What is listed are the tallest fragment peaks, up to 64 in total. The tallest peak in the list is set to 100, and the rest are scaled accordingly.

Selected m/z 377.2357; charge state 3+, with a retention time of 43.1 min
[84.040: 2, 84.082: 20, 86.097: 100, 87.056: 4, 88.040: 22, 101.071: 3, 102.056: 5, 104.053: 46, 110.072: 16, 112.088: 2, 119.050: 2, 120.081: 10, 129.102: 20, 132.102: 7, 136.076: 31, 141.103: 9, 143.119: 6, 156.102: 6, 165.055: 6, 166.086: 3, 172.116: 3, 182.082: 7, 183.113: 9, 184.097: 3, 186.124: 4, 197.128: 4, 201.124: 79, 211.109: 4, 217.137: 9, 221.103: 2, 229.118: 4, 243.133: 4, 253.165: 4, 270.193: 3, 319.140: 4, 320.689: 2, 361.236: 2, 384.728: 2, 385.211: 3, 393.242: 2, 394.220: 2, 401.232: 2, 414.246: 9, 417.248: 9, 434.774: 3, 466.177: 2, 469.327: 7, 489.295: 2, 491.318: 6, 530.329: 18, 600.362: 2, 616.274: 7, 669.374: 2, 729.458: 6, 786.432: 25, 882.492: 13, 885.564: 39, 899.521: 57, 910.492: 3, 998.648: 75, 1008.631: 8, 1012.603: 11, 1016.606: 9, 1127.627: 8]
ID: MLRAKIREL (0.99)
Mods: none | Chemical formula: C49H92N16O12S | Bonds covered: 6 of 8 | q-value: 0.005 | Taxon: Homo sapiens | Precursor neutral mass: 1128.685 Da | Stretches of unproven order: A4-K5, R7-E8
Labelled peaks: {"immonium K-NH3": 84.082, "immonium L/I": 86.097, "immonium E": 102.056, "immonium M": 104.053, "immonium R-NH3": 112.088, "y1": 132.102, "b3^2": 201.124, "a2": 217.137, "y2-H2O": 243.133, "int LR": 270.193, "b3": 401.232, "y3": 417.248, "y7-NH3^2": 434.774, "int LRAK": 469.327, "y8-NH3^2": 491.318, "y4": 530.329, "b5": 600.362, "y6": 729.458, "y7": 885.564, "y8": 998.648}

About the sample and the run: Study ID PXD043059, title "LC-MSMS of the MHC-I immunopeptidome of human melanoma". The sample is from Homo sapiens. Sample details: extract: MHC class I immunoprecipitated peptides. Data were acquired on peptides that had not been treated with a protease. Instrument used: orbitrap.